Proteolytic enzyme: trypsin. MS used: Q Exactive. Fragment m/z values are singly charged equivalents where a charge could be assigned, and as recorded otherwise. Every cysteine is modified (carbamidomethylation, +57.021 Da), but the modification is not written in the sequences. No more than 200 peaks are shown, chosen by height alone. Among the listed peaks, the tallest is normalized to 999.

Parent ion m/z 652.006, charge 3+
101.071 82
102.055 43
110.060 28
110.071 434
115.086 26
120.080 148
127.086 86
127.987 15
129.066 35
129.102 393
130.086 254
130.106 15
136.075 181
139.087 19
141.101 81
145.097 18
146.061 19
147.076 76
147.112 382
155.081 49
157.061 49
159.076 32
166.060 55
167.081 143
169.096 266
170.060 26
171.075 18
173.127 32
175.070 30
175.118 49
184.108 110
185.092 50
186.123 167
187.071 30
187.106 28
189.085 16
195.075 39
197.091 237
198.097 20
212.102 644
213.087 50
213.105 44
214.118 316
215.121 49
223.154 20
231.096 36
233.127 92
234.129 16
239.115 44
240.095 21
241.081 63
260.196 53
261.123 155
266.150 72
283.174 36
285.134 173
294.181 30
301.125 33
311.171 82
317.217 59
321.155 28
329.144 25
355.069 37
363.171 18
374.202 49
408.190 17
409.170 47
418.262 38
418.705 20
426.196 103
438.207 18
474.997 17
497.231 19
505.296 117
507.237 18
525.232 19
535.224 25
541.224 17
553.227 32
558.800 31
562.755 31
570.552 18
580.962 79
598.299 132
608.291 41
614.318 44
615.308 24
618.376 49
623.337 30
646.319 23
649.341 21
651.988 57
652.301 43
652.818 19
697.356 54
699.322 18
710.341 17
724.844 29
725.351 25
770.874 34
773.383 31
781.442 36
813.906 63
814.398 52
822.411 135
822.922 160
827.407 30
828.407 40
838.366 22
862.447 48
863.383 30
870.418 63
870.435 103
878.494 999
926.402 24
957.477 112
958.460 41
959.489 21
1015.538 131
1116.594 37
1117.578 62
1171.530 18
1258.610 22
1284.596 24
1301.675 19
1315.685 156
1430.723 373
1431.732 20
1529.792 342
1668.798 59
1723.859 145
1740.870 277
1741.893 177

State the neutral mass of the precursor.
(m/z − 1.00728) × 3 = 1952.996 Da.

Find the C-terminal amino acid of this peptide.
Residue: lysine (K).

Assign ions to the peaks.
ion	m/z
Q immonium	101.07
H immonium	110.07
y1-H2O	129.10
y1-NH3	130.09
y1-H2O isotope	130.11
Y immonium	136.08
y1	147.11
int(TG)	159.08
int(ST-H2O)	171.08
int(NP-CO)	184.11
a2	186.12
int(DA)	187.07
int(ST)	189.09
b2-NH3	197.09
int(NP)	212.10
int(NP) isotope	213.11
b2	214.12
b2 isotope	215.12
int(PY-CO)	233.13
int(PY-CO) isotope	234.13
int(TH)	239.12
y2	260.20
int(PY)	261.12
a3	283.17
b3	311.17
y3	317.22
int(NVD)	329.14
int(PYI)	374.20
b4-NH3	408.19
y4	418.26
int(PNVD)	426.20
int(AQTH)	438.21
int(PNVDA)	497.23
y5	505.30
y10 2+	558.80
y16 3+	580.96
y11-NH3 2+	614.32
y6	618.38
precursor-NH3 3+	646.32
y12-H2O 2+	649.34
b7	710.34
y7	781.44
y15-NH3 2+	813.91
y15 2+	822.41
y16-NH3 2+	862.45
y8	878.49
y9	1015.54
y10	1116.59
y12	1315.69
y13	1430.72
y13 isotope	1431.73
y14	1529.79
y16-NH3	1723.86
y16	1740.87

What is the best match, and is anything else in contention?
VNPNVDAQTHPYISTGLK
Certainty: almost certain